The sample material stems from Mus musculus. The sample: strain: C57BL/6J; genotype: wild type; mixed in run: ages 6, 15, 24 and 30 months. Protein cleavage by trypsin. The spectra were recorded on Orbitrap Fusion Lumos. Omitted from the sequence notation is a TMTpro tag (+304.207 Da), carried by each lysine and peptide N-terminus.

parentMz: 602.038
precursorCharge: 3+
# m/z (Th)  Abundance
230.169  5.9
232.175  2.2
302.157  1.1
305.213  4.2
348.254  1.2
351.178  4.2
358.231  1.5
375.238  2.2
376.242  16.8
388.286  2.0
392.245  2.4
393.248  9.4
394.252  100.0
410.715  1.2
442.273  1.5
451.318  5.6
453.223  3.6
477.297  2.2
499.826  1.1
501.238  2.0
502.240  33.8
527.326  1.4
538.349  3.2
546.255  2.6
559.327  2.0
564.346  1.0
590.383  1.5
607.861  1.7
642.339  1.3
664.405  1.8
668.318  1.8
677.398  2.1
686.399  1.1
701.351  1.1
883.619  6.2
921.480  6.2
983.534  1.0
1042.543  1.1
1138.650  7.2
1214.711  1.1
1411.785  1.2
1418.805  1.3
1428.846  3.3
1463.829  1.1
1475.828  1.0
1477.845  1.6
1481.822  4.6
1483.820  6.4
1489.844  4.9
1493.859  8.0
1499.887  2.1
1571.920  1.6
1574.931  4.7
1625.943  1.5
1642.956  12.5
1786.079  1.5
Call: ATLSEDKK (confidence 90%)
PTMs: only the fixed ones | Elemental formula: C61[13C]21H141N13[15N]6O24 | Bond coverage: 7 of 7 | Taxon: Mus musculus | Neutral mass: 1803.092 Da
Peak labels: y2 at 883.619, b6 at 921.480, y1 at 451.318, tag ion at 305.213, y7 at 1428.846, b2 at 477.297, b7++ at 677.398, y6++ at 664.405, y5++ at 607.861, b3 at 590.383, a1 at 348.254, y5 at 1214.711, y3++ at 499.826, y4++ at 564.346